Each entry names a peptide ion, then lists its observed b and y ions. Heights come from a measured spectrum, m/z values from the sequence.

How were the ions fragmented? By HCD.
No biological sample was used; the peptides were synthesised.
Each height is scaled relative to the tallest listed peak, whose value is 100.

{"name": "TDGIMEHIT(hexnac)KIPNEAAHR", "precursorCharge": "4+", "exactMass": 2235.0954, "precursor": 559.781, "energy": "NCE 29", "ions": [[175.12, 15.0, "y1"], [217.08, 67.0, "b2"], [274.10, 30.0, "b3"], [383.21, 6.0, "y3"], [387.19, 4.0, "b4"], [397.70, 86.0, "y7^2+"], [454.25, 23.0, "y4"], [530.62, 12.0, "y12^3+"], [583.29, 11.0, "y5"], [617.31, 22.0, "y14^3+"], [674.01, 53.0, "y16^3+"], [697.34, 16.0, "y6"], [712.36, 30.0, "y17^3+"], [794.39, 100.0, "y7"], [907.47, 12.0, "y8"], [925.46, 4.0, "y14^2+"]]}

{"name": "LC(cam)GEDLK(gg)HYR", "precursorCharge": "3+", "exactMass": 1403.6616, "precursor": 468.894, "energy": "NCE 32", "ions": [[175.12, 41.0, "y1"], [274.12, 14.0, "b2"], [338.18, 56.0, "y2"], [359.19, 9.0, "y4^2+"], [415.74, 21.0, "y5^2+"], [473.25, 25.0, "y6^2+"], [475.24, 92.0, "y3"], [537.77, 30.0, "y7^2+"], [566.28, 89.0, "y8^2+"], [575.21, 8.0, "b5"], [646.30, 100.0, "y9^2+"], [717.38, 55.0, "y4"], [830.46, 30.0, "y5"], [945.49, 32.0, "y6"], [1074.53, 8.0, "y7"], [1131.55, 8.0, "y8"]]}

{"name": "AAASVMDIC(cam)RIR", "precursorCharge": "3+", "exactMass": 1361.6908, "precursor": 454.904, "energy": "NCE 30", "ions": [[143.08, 28.0, "b2"], [175.12, 11.0, "y1"], [214.12, 3.0, "b3"], [288.20, 3.0, "y2"], [359.21, 24.0, "y5^2+"], [416.73, 3.0, "y6^2+"], [482.25, 17.0, "y7^2+"], [531.78, 20.0, "y8^2+"], [575.30, 54.0, "y9^2+"], [610.82, 100.0, "y10^2+"], [646.33, 21.0, "y11^2+"], [717.42, 1.0, "y5"], [963.49, 2.0, "y7"]]}

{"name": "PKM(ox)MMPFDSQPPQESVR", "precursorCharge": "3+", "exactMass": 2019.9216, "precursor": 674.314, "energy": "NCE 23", "ions": [[226.15, 2.0, "b2"], [358.19, 2.0, "y6^2+"], [406.72, 100.0, "y7^2+"], [440.20, 2.0, "b7^2+"], [497.71, 10.0, "b8^2+"], [541.23, 3.0, "b9^2+"], [605.26, 39.0, "b10^2+"], [618.32, 2.0, "y5"], [635.27, 15.0, "b5"], [653.79, 5.0, "b11^2+"], [693.84, 10.0, "y12^2+"], [715.37, 19.0, "y6"], [812.43, 85.0, "y7"], [879.39, 3.0, "b7"], [940.48, 2.0, "y8"], [994.42, 4.0, "b8"], [1027.52, 2.0, "y9"], [1081.45, 2.0, "b9"], [1209.51, 21.0, "b10"]]}

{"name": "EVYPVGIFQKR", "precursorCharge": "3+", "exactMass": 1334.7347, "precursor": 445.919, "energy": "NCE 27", "ions": [[175.12, 2.0, "y1"], [229.12, 4.0, "b2"], [289.67, 2.0, "y4^2+"], [303.21, 1.0, "y2"], [374.73, 12.0, "y6^2+"], [424.26, 14.0, "y7^2+"], [431.27, 2.0, "y3"], [472.79, 100.0, "y8^2+"], [554.32, 33.0, "y9^2+"], [578.34, 11.0, "y4"], [691.42, 2.0, "y5"], [748.45, 27.0, "y6"], [847.51, 8.0, "y7"], [944.57, 1.0, "y8"]]}

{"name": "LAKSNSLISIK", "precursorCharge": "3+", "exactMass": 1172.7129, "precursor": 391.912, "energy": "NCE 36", "ions": [[147.11, 100.0, "y1"], [185.13, 8.0, "b2"], [260.20, 40.0, "y2"], [313.22, 3.0, "b3"], [347.23, 77.0, "y3"], [400.26, 9.0, "b4"], [460.31, 60.0, "y4"], [514.30, 6.0, "b5"], [573.40, 4.0, "y5"], [601.33, 27.0, "b6"], [660.43, 4.0, "y6"], [714.41, 7.0, "b7"], [774.47, 2.0, "y7"], [861.50, 13.0, "y8"]]}